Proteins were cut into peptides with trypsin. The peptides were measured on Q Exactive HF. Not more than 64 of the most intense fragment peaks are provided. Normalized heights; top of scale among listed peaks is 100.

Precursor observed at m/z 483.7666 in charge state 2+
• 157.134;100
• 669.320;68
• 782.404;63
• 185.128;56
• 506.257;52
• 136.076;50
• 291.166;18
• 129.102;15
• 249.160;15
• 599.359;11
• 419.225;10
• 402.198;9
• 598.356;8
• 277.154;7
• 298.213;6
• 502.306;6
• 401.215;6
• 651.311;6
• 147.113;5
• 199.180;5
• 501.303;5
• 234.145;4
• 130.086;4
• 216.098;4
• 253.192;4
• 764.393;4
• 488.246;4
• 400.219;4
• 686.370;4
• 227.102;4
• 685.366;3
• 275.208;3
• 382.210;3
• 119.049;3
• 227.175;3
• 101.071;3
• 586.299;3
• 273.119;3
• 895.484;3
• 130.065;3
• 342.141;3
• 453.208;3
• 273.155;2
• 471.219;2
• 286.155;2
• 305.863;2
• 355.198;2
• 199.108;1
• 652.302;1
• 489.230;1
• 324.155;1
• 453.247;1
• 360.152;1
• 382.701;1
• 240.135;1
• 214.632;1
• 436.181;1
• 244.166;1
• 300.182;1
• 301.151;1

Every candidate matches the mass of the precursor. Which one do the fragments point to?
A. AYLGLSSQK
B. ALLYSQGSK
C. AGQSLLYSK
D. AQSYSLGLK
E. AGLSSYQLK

Chosen: B (ALLYSQGSK). How many b and y ions does each candidate match? 2 for A, 10 for B, 3 for C, 2 for D and 2 for E.

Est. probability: 99%
Peaks accounted for:
147.113 y_1 +K
234.145 y_2 +S
291.166 y_3 +G
419.225 y_4 +Q
506.257 y_5 +S
669.320 y_6 +Y
782.404 y_7 +L
895.484 y_8 +L
185.128 b_2 +AL
298.213 b_3 +L
129.102 y_1-H2O
130.086 y_1-NH3
273.155 y_3-H2O
401.215 y_4-H2O
402.198 y_4-NH3
488.246 y_5-H2O
489.230 y_5-NH3
651.311 y_6-H2O
764.393 y_7-H2O
382.701 y_7-H2O²⁺
157.134 a_2
199.180 LL-CO internal
216.098 SQ internal
227.175 LL internal
249.160 LY-CO internal
273.119 SQG internal
277.154 LY internal
360.152 SQGS internal
436.181 YSQG internal
101.071 immonium Q
136.076 immonium Y